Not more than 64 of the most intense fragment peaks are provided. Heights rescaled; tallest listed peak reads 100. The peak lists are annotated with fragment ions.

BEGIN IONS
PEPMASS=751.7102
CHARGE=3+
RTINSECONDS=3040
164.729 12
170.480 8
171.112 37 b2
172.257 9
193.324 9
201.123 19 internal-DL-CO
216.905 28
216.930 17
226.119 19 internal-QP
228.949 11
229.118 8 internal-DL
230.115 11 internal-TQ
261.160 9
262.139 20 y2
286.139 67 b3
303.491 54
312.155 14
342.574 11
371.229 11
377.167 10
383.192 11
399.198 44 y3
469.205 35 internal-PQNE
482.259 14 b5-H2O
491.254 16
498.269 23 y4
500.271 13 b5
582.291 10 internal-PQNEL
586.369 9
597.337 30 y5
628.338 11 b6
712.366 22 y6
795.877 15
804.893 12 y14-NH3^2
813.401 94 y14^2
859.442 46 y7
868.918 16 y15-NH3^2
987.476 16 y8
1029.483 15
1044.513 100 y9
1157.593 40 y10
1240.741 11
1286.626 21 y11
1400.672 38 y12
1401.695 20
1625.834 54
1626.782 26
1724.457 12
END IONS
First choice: VADLTQPQNELGQFDVVHDK
Match probability: 99%
Mods: none; Theoretical neutral mass: 2252.1073 Da; Explained intensity: 66%; Bond coverage: 15 of 19; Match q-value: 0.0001; Protein: Protein-lysine N-methyltransferase CG9643 (Dmel\CG9643, Q9VQJ8); Protein positions: 114-133; Taxon: Drosophila melanogaster

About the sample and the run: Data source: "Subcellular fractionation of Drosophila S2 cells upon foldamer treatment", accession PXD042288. Sample source (organism): Drosophila melanogaster. Conditions of this sample: material: cultured cells; medium: Schneider's Drosophila medium; time: 48 h. Peptides were generated by digestion with trypsin. MS/MS on Q Exactive HF, fragmentation by HCD.